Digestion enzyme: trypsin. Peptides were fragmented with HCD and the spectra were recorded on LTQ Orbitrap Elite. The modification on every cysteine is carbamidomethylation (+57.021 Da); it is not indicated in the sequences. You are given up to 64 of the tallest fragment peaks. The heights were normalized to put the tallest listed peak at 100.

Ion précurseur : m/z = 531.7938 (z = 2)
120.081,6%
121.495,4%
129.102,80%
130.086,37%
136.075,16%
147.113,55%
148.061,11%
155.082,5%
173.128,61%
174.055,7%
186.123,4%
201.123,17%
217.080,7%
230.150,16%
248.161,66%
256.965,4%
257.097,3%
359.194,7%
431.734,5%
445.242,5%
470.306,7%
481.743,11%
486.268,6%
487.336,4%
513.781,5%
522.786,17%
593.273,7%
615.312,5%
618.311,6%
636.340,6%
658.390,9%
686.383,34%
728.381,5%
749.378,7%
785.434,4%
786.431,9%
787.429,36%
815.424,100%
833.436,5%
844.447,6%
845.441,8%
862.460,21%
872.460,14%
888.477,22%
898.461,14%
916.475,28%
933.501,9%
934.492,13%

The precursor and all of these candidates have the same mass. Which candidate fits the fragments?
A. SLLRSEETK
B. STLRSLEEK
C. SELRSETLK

Choice A, SLLRSEETK. The b and y ions that match come to 11 for A, 4 for B and 4 for C.

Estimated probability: 99%
Matched peaks: 815.42 [b7]; 129.10 [y1-18]; 248.16 [y2]; 173.13 [a2]; 147.11 [y1]; 130.09 [y1-17]; 787.43 [a7]; 686.38 [b6]; 916.48 [b8]; 888.48 [a8]; 862.46 [y7]; 522.79 [parent-18^2]; 201.12 [b2]; 230.15 [y2-18]; 898.46 [b8-18]; 658.39 [a6]; 845.44 [y7-17]; 749.38 [y6]; 593.27 [y5]; 217.08 [internal-SE]; 470.31 [b4]; 359.19 [y3-18]; 844.45 [y7-18]; 486.27 [internal-LRSE]; 431.73 [y7^2]